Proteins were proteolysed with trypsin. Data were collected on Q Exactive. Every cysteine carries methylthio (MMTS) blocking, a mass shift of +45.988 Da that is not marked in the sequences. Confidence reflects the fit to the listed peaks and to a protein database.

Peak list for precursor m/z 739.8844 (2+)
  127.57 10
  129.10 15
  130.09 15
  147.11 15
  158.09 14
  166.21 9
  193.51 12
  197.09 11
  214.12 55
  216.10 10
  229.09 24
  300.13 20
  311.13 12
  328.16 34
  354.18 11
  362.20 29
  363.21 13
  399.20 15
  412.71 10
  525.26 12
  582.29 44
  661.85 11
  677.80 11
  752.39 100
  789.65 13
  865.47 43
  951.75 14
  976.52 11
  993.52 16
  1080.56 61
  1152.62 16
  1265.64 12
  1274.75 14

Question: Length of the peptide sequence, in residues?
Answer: Number of residues: 14.

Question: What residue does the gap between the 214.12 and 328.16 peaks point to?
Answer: gap=114.04; residue=asparagine (N); residue mass=114.04

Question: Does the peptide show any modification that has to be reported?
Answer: None.

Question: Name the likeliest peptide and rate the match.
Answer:
* VNNASQIGLGYSQK - very strong, 99%

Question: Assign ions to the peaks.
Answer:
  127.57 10 [none]
  129.10 15 [y1-H2O]
  130.09 15 [y1-NH3]
  147.11 15 [y1]
  158.09 14 [none]
  166.21 9 [none]
  193.51 12 [none]
  197.09 11 [b2-NH3]
  214.12 55 [b2]
  216.10 10 [none]
  229.09 24 [int(NN)]
  300.13 20 [int(NNA)]
  311.13 12 [b3-NH3]
  328.16 34 [b3]
  354.18 11 [none]
  362.20 29 [y3]
  363.21 13 [none]
  399.20 15 [b4]
  412.71 10 [none]
  525.26 12 [y4]
  582.29 44 [y5]
  661.85 11 [none]
  677.80 11 [none]
  752.39 100 [y7]
  789.65 13 [none]
  865.47 43 [y8]
  951.75 14 [none]
  976.52 11 [y9-NH3]
  993.52 16 [y9]
  1080.56 61 [y10]
  1152.62 16 [none]
  1265.64 12 [y12]
  1274.75 14 [none]